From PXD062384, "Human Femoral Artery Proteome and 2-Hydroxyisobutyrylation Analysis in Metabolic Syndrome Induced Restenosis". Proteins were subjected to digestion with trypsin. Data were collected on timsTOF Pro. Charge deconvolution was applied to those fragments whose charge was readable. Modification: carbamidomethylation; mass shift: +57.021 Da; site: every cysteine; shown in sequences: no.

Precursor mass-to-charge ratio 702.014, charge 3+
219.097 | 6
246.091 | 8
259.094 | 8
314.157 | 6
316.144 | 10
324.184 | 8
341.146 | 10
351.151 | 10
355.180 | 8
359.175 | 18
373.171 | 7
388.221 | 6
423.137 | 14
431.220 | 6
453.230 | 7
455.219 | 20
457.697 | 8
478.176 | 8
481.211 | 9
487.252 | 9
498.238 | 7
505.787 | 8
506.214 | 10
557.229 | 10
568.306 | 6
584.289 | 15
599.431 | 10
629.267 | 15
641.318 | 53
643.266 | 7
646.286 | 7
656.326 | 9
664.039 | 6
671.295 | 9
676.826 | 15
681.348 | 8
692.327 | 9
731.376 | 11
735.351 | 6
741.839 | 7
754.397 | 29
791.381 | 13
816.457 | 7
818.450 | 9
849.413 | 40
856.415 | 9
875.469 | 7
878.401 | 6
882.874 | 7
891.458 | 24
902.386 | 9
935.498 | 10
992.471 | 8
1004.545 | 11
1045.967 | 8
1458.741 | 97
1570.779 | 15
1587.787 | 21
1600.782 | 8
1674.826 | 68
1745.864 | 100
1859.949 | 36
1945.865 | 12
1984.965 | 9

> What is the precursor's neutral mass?
2103.020 Da, where the mass equals 3 times (m/z − 1.00728).

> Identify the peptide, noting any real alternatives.
1) MNLASEPQ[Deamidated]EVLHIGSAHNR, good, 95%

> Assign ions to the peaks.
246.091 [b2] | 259.094 [int(Q[Deamidated]E)] | 359.175 [b3] | 584.289 [y5] | 629.267 [b6-NH3] | 641.318 [y6] | 646.286 [b6] | 681.348 [y12++] | 754.397 [y7] | 891.458 [y8] | 1004.545 [y9] | 1458.741 [y13] | 1570.779 [y14-NH3] | 1587.787 [y14] | 1674.826 [y15] | 1745.864 [y16]

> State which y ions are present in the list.
y5, y6, y7, y8, y9, y12, y13, y14, y15 and y16.

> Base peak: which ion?
The ion y16 gives the peak at m/z 1745.864; it corresponds to the last 16 residues (ASEPQEVLHIGSAHNR), charge 1+.

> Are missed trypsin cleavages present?
Missed sites: 0.

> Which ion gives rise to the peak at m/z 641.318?
At m/z 641.318: y6, corresponding to the last 6 residues (GSAHNR), charge 1+.